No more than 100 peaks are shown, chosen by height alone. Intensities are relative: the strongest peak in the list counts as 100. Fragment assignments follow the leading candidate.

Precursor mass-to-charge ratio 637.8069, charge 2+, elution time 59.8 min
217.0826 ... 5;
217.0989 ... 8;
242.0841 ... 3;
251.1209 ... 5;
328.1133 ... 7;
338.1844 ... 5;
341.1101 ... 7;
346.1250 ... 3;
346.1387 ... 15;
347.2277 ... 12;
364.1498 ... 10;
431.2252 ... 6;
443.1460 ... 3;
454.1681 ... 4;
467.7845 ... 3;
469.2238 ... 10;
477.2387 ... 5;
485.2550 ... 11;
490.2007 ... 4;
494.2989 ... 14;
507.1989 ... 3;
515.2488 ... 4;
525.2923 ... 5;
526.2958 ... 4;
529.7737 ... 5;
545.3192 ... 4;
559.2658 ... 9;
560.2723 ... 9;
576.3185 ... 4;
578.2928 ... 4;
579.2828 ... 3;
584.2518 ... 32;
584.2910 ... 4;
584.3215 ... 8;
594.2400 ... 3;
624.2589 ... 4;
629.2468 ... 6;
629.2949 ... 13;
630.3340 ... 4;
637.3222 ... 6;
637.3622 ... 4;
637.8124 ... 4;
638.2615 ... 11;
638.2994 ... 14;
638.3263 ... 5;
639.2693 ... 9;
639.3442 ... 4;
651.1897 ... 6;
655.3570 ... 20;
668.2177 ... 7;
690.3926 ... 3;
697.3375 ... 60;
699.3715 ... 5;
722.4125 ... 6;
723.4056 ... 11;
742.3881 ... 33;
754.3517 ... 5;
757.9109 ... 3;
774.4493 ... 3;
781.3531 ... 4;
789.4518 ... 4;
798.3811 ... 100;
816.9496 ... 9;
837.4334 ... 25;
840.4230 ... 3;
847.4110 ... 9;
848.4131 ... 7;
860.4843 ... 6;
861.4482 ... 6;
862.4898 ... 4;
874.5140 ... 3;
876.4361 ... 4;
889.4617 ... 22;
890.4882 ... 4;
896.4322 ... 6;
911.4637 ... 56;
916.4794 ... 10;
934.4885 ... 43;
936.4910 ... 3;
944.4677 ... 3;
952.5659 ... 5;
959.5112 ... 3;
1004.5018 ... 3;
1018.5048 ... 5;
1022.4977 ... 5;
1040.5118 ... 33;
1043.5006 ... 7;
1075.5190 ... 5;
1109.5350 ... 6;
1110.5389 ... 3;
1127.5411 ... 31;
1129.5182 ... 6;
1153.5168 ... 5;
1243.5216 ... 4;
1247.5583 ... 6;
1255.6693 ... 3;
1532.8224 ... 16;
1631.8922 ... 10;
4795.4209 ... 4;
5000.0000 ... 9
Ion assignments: 338.1844 -> y2 +YR, 469.2238 -> y3 +M, 584.2518 -> y4 +D, 697.3375 -> y5 +I, 798.3811 -> y6 +T, 911.4637 -> y7 +L, 1040.5118 -> y8 +E, 1127.5411 -> y9 +S, 364.1498 -> b3 +FSE, 477.2387 -> b4 +L, 578.2928 -> b5 +T, 781.3531 -> y6-NH3, 1022.4977 -> y8-H2O, 1109.5350 -> y9-H2O, 217.0989 -> b2-H2O, 346.1387 -> b3-H2O, 560.2723 -> b5-H2O, 629.2949 -> precursor-NH3++, 637.8124 -> precursor++, 217.0826 -> int SE, 1110.5389 -> y9-H2O 13C
Matches:
#1 FSELTIDMYR (confidence 0.50)
#2 FSELTLDMYR (confidence 0.50)
Precursor neutral mass: 1273.599 Da

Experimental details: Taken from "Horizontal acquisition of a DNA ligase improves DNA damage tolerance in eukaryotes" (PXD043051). Origin (species): Adineta vaga. Sample conditions: material: whole animal soluble protein extract. Protein cleavage by trypsin. The mass spectrometer was timsTOF Pro.